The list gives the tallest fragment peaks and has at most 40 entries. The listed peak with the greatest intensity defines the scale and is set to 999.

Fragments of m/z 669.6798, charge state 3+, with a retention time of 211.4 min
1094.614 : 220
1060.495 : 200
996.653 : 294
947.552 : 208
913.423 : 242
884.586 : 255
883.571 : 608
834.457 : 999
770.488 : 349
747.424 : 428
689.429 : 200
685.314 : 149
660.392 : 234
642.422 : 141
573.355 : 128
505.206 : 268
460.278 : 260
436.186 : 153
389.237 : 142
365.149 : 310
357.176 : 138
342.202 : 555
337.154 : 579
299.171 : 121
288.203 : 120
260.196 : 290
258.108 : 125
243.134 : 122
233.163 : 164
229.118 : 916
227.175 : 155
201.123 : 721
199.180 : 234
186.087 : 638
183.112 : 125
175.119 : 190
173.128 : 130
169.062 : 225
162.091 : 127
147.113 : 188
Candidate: GQLEQEVEFLSSSLAQ[Deamidated]LK
Estimated confidence: firm
Mods: deamidation on Q16
Formula: C88H143N21O32
Monoisotopic mass: 2006.0208 Da
Neutral mass: 2006.018 Da
Residues the ladder does not order: G1-Q2, E4-E6, V7-E8
Marked peaks: [(147.113, "y1"), (169.062, "b2-17"), (173.128, "int LS-28"), (183.112, "int LS-18"), (186.087, "b2"), (201.123, "int LS"), (229.118, "int EV"), (243.134, "int LE"), (258.108, "int EQ"), (260.196, "y2"), (299.171, "b3"), (357.176, "int QEV"), (389.237, "y3"), (460.278, "y4"), (573.355, "y5"), (660.392, "y6"), (685.314, "b6"), (747.424, "y7"), (834.457, "y8"), (913.423, "b8"), (1060.495, "b9"), (1094.614, "y10")]

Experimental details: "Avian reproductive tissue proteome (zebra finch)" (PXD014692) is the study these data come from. Taxon: Taeniopygia guttata. Conditions of this sample: run type: fraction series; extract: RIPA buffer protein extract, SDS-PAGE in-gel tryptic digest. The peptides result from digestion with trypsin. The instrument in this experiment was Q Exactive; ions were fragmented by HCD.